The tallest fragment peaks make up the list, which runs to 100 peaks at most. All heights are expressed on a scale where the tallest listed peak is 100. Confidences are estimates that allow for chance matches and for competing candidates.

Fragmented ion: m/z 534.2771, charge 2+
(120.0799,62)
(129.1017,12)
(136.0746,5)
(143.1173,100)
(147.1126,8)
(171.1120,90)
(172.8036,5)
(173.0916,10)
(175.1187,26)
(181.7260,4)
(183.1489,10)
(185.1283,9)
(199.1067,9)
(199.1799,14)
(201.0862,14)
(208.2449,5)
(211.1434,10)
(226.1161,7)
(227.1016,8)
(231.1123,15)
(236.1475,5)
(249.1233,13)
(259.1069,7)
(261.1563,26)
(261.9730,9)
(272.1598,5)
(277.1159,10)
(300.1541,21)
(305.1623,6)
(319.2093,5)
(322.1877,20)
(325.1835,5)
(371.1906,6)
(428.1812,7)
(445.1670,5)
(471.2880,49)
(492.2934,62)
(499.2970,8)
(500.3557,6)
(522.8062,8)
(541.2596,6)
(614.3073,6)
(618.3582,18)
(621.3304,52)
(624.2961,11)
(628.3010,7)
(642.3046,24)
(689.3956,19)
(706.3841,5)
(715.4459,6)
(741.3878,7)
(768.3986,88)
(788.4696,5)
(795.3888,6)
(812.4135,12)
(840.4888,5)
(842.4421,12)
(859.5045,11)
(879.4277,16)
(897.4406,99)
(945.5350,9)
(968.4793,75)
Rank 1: VAEFEGIFR, almost certain
Modified residues: none
Chemical formula: C50H74N12O14
Theoretical neutral mass: 1066.5447 Da
Precursor mass error: -4.8 ppm
Cleavages seen: 7 of 8
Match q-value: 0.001
Organism: Caenorhabditis elegans
Residues whose order the peaks leave open: G6-I7
Marked peaks:
175.1187	y1 +R
322.1877	y2 +F
492.2934	y4 +GI
621.3304	y5 +E
768.3986	y6 +F
897.4406	y7 +E
968.4793	y8 +A
171.1120	b2 +VA
300.1541	b3 +E
305.1623	y2-NH3
879.4277	y7-H2O
143.1173	a2
272.1598	a3
173.0916	int. AE-CO
201.0862	int. AE
249.1233	int. EF-CO
259.1069	int. EF-H2O
261.1563	int. IF
277.1159	int. EF
120.0799	imm. F

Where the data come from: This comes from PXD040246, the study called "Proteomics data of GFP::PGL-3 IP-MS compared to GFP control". organism=Caenorhabditis elegans. The protease here was trypsin. Measured on Orbitrap Exploris 480 (HCD).